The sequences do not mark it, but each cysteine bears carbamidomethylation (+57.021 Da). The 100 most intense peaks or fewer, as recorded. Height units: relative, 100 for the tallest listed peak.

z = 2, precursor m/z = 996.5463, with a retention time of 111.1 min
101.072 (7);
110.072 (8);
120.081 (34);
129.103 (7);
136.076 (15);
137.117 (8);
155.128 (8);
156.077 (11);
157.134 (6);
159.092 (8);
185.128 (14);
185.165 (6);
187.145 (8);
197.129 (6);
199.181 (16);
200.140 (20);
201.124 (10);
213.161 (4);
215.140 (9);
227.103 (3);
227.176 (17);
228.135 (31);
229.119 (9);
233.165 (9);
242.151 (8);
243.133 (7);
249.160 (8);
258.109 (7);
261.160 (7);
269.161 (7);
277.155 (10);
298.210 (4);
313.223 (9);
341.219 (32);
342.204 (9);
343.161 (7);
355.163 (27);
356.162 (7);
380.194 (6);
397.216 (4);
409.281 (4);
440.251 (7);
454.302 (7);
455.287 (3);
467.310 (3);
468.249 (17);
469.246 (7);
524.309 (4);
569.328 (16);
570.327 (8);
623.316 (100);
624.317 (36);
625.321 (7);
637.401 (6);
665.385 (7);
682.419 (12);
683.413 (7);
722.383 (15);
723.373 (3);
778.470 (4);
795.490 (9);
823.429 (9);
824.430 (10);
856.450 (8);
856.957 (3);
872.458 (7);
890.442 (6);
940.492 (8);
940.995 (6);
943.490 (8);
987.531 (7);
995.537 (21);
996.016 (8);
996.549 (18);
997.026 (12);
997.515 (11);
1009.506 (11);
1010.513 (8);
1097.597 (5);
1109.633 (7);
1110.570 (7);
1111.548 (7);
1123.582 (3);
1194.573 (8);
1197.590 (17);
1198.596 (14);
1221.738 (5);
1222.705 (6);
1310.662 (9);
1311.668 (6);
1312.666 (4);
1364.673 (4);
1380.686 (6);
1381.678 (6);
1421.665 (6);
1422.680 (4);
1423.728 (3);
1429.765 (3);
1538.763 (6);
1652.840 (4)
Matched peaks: y1 +H = 156.077, y2 +I = 269.161, y3 +Q = 397.216, y5 +PE = 623.316, y6 +V = 722.383, y7 +T = 823.429, y8 +W = 1009.506, y9 +T = 1110.570, y10 +S = 1197.590, y11 +L = 1310.662, y13 +DL = 1538.763, b2 +NL = 228.135, b3 +L = 341.219, b4 +L = 454.302, b5 +D = 569.328, b6 +L = 682.419, b7 +L = 795.490, y3-NH3 = 380.194, b6-NH3 = 665.385, b7-NH3 = 778.470, a2 = 200.140, a3 = 313.223, p-H2O++ = 987.531, p++ = 996.549, int(VP) = 197.129, int(LL-CO) = 199.181, int(LS) = 201.124, int(PE) = 227.103, int(LL) = 227.176, int(LD) = 229.119, int(QI) = 242.151, int(EQ) = 258.109, int(LLD) = 342.204, int(PEQ) = 355.163, int(LLLD) = 455.287, int(PEQI) = 468.249, imm Q = 101.072, imm H = 110.072, imm W = 159.092, b5 isotope = 570.327, y5 isotope = 624.317, y5 2nd isotope = 625.321, y8 isotope = 1010.513, y10 isotope = 1198.596, y11 isotope = 1311.668, y11 2nd isotope = 1312.666
Peptide call: NLLLDLLSTWTVPEQIH 0.99
Mods: none | Molecular formula: C92H146N22O27 | Matched intensity: 60% | Neutral mass: 1991.078 Da | Residues whose order the peaks leave open: N1-L2, P13-E14

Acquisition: The sample comes from Homo sapiens. Experimental condition: material: cultured cells; method: SILAC triplex (light, medium, heavy), Q Exactive HCD DDA; mixed cell types: embryonic stem cells, embryonic stem cell-derived MSC, bone marrow-derived MSC; extract: chromatin-bound protein fraction; fraction: 1. MS2 fragmentation method: HCD.